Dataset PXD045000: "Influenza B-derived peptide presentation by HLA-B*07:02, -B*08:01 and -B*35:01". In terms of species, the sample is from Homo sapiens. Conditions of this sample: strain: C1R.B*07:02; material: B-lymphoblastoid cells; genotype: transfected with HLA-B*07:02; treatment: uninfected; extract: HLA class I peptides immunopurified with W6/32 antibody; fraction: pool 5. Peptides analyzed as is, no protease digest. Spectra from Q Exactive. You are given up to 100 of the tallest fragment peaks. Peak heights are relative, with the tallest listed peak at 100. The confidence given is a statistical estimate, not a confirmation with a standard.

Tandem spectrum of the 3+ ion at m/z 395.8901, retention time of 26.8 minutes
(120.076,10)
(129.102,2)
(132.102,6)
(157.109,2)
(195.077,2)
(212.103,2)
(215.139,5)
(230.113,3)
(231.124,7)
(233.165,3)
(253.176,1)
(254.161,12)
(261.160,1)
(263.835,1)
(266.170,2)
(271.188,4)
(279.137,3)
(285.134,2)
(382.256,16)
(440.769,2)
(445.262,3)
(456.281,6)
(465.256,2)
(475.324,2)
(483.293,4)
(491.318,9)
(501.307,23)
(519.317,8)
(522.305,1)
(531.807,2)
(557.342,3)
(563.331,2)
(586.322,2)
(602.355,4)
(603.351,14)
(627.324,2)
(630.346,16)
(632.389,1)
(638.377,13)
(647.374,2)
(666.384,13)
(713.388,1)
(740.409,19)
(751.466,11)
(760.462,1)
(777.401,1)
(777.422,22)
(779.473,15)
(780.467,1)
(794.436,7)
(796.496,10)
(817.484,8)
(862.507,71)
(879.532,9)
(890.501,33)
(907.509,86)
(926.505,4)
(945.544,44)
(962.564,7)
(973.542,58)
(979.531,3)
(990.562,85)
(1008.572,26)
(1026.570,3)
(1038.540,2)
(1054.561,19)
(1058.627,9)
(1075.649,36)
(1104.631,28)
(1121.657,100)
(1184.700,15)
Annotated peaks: y1 = 132.102, y2 = 279.137, b2 = 254.161, b3 = 382.256, b4 = 519.317, b5 = 666.384, b6 = 779.473, b8 = 1054.561, y2-CH4SO = 215.139, y4-CH4SO = 456.281, y5-CH4SO = 603.351, y6-CH4SO = 740.409, b4-H2O = 501.307, b7-NH3 = 890.501, b7-H2O++ = 445.262, b8-CH4SO = 990.562, a4 = 491.318, a8 = 1026.570
Rank 1: RPKHFLQM[+15.9949]L
Confidence: 99%
Modified residues: oxidation on M8
Chemical formula: C54H88N16O12S
Calculated mass: 1184.6488 Da
Intensity explained: 31%
Protein match: NACHT, LRR and PYD domains-containing protein 7 (NLRP7, Q8WX94)
Protein positions: 815-823
Taxon: Homo sapiens
Measured neutral mass: 1184.648 Da